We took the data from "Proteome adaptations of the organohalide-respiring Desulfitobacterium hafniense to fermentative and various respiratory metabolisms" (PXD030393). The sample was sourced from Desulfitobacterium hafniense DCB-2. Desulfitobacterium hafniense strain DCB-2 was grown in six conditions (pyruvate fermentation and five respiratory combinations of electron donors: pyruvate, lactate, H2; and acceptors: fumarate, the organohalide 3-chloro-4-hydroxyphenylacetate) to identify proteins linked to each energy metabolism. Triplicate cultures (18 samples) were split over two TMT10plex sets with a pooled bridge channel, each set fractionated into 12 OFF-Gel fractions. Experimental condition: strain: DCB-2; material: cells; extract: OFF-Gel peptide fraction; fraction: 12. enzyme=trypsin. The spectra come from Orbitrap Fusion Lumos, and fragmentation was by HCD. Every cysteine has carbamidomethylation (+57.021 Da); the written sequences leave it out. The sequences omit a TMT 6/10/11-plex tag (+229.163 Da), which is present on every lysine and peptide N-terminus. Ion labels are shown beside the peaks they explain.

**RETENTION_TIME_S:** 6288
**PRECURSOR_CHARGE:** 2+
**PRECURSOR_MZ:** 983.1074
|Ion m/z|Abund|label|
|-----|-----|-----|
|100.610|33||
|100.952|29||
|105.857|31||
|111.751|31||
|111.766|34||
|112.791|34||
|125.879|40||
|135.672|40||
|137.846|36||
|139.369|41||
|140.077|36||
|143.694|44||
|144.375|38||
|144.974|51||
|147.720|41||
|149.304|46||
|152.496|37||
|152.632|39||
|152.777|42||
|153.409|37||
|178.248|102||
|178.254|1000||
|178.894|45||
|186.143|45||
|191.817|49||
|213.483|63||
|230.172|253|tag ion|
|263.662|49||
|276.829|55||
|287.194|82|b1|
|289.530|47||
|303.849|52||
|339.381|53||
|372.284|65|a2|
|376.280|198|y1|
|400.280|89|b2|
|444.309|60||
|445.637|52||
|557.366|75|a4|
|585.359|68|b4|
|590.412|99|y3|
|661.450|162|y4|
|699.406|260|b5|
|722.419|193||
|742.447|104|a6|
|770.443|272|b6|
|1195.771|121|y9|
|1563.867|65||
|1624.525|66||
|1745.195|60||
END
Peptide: GLGQNAPNPILATLK
Certainty: 0.99
Elemental formula: C83[13C]8H155N21[15N]2O24; Matched intensity: 40%; Backbone bonds with an ion: 8 of 14; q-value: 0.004; Protein's organism: Desulfitobacterium hafniense; Observed mass: 1964.200 Da; Specificity: one end was not made by the enzyme